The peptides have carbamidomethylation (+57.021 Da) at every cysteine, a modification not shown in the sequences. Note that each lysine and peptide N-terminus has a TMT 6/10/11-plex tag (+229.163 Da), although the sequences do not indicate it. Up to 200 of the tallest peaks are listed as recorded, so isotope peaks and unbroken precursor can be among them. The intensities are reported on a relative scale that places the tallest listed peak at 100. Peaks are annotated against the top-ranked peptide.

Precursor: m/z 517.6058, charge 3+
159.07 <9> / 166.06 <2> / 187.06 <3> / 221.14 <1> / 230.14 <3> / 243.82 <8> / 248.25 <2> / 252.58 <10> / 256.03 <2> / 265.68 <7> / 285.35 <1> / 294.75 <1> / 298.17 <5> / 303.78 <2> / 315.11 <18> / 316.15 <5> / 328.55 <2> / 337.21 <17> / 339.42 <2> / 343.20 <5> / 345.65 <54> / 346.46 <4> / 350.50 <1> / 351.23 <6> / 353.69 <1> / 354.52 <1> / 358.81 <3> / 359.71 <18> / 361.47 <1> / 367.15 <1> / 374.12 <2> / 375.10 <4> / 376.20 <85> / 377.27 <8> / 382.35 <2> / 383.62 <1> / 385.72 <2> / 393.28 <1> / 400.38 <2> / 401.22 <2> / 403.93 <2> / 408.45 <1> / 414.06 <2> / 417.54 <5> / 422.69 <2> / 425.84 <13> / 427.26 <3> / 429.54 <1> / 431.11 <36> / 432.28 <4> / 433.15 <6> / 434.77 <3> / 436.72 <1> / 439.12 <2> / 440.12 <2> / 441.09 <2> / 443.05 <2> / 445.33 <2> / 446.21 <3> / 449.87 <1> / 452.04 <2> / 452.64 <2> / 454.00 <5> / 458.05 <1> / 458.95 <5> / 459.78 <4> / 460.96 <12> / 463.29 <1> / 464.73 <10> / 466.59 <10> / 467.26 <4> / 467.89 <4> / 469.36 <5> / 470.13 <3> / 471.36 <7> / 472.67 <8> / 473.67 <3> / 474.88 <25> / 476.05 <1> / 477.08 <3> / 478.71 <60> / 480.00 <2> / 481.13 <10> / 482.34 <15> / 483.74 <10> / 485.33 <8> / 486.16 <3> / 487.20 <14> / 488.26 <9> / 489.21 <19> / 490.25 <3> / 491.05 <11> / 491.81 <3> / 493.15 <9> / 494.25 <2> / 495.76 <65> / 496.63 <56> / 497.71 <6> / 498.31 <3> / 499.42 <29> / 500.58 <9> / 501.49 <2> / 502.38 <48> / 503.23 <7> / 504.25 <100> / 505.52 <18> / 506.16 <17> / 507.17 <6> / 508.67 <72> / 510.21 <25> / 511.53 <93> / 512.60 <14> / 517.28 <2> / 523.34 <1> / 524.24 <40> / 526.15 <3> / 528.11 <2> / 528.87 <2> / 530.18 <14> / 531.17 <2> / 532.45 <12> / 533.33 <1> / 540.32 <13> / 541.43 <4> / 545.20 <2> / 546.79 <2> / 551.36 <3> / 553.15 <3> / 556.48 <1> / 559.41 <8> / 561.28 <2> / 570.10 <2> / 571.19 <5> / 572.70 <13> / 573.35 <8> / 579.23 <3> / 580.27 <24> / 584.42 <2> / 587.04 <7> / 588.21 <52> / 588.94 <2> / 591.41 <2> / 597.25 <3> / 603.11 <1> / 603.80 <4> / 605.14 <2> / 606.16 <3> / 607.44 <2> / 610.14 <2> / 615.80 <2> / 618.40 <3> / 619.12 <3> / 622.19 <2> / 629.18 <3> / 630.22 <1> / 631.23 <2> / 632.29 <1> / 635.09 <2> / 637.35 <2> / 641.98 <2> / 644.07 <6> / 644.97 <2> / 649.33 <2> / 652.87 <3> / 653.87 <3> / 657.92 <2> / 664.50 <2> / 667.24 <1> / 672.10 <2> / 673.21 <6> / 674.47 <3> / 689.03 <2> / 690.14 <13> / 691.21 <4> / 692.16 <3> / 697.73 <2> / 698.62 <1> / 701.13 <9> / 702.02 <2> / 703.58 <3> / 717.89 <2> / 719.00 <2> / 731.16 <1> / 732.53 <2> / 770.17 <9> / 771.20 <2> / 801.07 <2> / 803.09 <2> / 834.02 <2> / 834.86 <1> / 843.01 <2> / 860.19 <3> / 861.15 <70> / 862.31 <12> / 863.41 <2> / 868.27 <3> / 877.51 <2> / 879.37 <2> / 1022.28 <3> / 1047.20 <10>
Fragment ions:
ion	m/z
y1	376.20
y2	504.25
y2++	252.58
y3	690.14
y3++	345.65
y4++	425.84
b5	701.13
b6	861.15
b6++	431.11
b7++	524.24
b8++	588.21
y2-NH3	487.20
precursor-H2O+++	511.53
imm. W	159.07
y1 iso1	377.27
y3 iso1	691.21
b5 iso1	702.02
b6 iso1	862.31
Rank 1: EDLGGCWQK
ID confidence: very strong, 99%
Could also be: n/a
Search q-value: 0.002 | Taxon: Mus musculus | Stretches of unproven order: E1-G5

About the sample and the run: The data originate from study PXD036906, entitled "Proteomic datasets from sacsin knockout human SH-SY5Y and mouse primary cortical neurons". The sample was sourced from Mus musculus. Protein cleavage by trypsin. Fragmentation mode: CID. MS2 resolution: low (0.5 m/z tolerance).